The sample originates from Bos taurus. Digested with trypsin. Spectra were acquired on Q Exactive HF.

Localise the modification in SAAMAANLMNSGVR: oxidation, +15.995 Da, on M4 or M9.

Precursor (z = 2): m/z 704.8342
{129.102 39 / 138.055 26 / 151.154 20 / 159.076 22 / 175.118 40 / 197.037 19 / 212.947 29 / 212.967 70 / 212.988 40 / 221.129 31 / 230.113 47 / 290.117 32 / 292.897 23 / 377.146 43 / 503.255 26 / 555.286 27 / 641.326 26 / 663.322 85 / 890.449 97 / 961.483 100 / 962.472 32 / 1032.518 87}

There is a fit between y8 at 890.449, y9 at 961.483 and y10 at 1032.518 and M4, and none between y8 at 890.449, y9 at 961.483 and y10 at 1032.518 and M9. The modification is located at M4, i.e. SAAM(ox)AANLMNSGVR.

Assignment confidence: 99%
Assignments: 175.118 [y1 +R], 663.322 [y6], 890.449 [y8 +NL], 961.483 [y9 +A], 1032.518 [y10 +A], 159.076 [b2 +SA], 230.113 [b3 +A], 377.146 [b4 +M(ox)], 290.117 [internal AAM(ox)]